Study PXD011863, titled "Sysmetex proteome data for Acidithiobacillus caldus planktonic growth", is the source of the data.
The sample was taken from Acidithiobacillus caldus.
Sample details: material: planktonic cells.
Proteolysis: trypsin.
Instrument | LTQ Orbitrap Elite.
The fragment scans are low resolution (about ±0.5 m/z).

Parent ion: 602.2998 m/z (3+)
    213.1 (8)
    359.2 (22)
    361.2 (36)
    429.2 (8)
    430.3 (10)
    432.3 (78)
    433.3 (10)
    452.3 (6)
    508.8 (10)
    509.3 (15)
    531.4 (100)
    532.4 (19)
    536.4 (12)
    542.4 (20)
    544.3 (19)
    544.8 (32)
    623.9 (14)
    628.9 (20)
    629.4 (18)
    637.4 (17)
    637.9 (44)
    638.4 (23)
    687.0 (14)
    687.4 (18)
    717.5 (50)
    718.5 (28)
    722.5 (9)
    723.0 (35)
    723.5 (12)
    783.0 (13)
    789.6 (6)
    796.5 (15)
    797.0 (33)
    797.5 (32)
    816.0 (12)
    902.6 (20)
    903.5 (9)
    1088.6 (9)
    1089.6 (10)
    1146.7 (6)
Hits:
* KIVSDGN(deam)GMNAWVAWR [very low]
Observed mass: 1803.878 Da
Marked peaks:
- y2 +WR, 361.2
- y3 +A, 432.3
- y4 +V, 531.4
- y5 +W, 717.5
- y5^2+, 359.2
- y7 +NA, 902.6
- b9^2+, 452.3
- b10^2+ +N, 509.3
- b11 +A, 1088.6
- b11^2+, 544.8
- b12^2+ +W, 637.9
- b14^2+ +VA, 723.0
- b15^2+ +W, 816.0
- b12-18^2+, 628.9
- b13^2+ or a7, 687.4
- y3 iso1, 433.3
- y4 iso1, 532.4
- y5 iso1, 718.5